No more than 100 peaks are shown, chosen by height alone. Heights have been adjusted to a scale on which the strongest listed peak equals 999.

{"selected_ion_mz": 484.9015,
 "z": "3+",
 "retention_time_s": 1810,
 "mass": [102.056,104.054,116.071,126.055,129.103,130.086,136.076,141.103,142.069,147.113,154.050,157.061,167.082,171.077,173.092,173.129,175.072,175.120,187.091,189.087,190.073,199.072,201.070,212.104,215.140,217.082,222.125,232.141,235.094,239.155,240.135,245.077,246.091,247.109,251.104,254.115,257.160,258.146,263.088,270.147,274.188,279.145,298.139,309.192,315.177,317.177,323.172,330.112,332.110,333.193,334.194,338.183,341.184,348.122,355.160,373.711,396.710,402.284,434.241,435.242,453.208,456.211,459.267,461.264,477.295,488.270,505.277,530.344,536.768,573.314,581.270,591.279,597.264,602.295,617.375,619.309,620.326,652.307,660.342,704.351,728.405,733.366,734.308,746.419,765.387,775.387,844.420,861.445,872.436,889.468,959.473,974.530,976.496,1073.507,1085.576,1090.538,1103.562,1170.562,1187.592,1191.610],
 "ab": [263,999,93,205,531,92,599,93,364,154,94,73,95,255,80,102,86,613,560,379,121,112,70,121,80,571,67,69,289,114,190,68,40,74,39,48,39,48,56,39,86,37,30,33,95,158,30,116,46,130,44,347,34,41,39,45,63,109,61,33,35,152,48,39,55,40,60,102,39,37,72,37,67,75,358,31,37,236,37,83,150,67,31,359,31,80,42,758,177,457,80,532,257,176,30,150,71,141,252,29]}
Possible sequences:
* MMSELDESQKVR (99%)
Chemical formula: C58H101N17O22S2; Theoretical neutral mass: 1451.6748 Da; Share of listed intensity explained: 35%; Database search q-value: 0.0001; Residues the ladder does not order: none
Peak assignments: 102.056 [E immonium] | 104.054 [M immonium] | 175.120 [y1] | 235.094 [a2] | 245.077 [b2-H2O] | 257.160 [y2-NH3] | 263.088 [b2] | 274.188 [y2] | 309.192 [y5++] | 330.112 [internal MSE-H2O] | 332.110 [b3-H2O] | 348.122 [internal MSE] | 373.711 [y6++] | 402.284 [y3] | 530.344 [y4] | 617.375 [y5] | 728.405 [y6-H2O] | 746.419 [y6] | 844.420 [y7-NH3] | 861.445 [y7] | 974.530 [y8] | 1085.576 [y9-H2O] | 1103.562 [y9]
Looks chimeric with: EKTDYDPNSPANEFRR [z=4] - 258.146 [b2] | 889.468 [y7] | 976.496 [y8] | 1090.538 [y9] | 1187.592 [y10]

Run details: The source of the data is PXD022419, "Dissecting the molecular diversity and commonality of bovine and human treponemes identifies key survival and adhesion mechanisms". Experimental condition: organism: Treponema sp. T19; material: cell pellet. Digestion was done with trypsin. Measurements were performed with Q Exactive as the instrument.